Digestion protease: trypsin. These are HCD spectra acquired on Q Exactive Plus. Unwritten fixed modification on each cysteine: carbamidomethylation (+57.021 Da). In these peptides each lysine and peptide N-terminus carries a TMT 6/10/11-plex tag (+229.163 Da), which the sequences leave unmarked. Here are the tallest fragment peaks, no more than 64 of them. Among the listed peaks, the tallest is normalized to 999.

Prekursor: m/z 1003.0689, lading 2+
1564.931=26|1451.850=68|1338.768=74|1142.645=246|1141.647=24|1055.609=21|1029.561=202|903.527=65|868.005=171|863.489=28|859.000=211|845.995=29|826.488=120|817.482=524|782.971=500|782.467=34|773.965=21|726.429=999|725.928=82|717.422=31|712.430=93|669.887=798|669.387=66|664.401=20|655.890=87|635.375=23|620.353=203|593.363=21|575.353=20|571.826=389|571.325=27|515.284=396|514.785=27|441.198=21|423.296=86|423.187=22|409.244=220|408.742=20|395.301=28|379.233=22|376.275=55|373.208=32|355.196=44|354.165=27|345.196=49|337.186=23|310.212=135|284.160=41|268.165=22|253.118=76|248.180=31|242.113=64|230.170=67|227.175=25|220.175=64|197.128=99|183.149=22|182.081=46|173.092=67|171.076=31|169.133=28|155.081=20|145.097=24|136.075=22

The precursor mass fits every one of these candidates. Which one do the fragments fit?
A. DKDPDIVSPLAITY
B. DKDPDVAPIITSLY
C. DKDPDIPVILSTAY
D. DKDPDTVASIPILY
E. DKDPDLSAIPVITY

The answer is DKDPDIPVILSTAY, option C. Matched b and y fragment ions: 6 for A, 4 for B, 17 for C, 4 for D and 6 for E.

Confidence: 0.99
Fragment annotation: y1 182.081; y2 253.118; y3 354.165; y4 441.198; y8 863.489; b1 345.196; b3 817.482; b5 1029.561; b6 1142.645; b7++ 620.353; b8 1338.768; b8++ 669.887; b9 1451.850; b9++ 726.429; b10 1564.931; b10++ 782.971; b11++ 826.488; y4-H2O 423.187; b9-H2O++ 717.422; b10-H2O++ 773.965; b12-H2O++ 868.005; b13-H2O++ 903.527; internal-TA-CO 145.097; internal-TA-H2O 155.081; internal-PV-CO 169.133; internal-TA 173.092; internal-PV 197.128; internal-IL 227.175; internal-IPV 310.212; internal-LSTA 373.208; internal-IPVI 423.296; internal-PDIPVI 635.375; imm(Y) 136.075; whole tag 230.170